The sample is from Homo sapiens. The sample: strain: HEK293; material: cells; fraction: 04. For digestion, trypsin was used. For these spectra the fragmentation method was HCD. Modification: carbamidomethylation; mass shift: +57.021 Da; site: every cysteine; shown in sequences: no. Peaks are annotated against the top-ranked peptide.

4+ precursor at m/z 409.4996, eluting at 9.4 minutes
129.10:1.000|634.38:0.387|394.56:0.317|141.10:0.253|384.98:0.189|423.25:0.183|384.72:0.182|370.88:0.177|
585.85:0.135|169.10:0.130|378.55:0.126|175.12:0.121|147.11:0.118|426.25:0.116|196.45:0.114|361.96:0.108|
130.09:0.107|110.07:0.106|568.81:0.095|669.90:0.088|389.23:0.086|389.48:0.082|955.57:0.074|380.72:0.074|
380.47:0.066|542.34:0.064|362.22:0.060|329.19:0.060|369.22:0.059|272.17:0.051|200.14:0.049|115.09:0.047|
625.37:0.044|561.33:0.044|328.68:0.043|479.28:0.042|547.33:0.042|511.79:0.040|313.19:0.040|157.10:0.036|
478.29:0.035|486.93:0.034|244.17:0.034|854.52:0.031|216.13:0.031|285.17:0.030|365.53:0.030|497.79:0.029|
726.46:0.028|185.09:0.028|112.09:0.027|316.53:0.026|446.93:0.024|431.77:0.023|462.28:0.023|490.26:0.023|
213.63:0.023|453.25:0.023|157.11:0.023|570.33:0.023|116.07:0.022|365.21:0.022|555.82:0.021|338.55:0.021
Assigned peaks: 112.09 = immonium R-NH3; 129.10 = y1-H2O; 130.09 = y1-NH3; 147.11 = y1; 200.14 = b2; 313.19 = int(PSK); 423.25 = y12 3+; 446.93 = y13 3+; 478.29 = y9 2+; 479.28 = y14 3+; 542.34 = y10 2+; 585.85 = y11 2+; 625.37 = y12-H2O 2+; 634.38 = y12 2+; 669.90 = y13 2+; 726.46 = y7; 854.52 = y8; 955.57 = y9
Candidate sequences:
* AKPAPSKTQARPVGVK, probability 0.99
Formula: C72H127N23O20
Theoretical neutral mass: 1633.9628 Da
Mass error: +4.0 ppm
Matched intensity: 43%
Cleavages seen: 9 of 15
Species: Homo sapiens
Precursor neutral mass: 1633.969 Da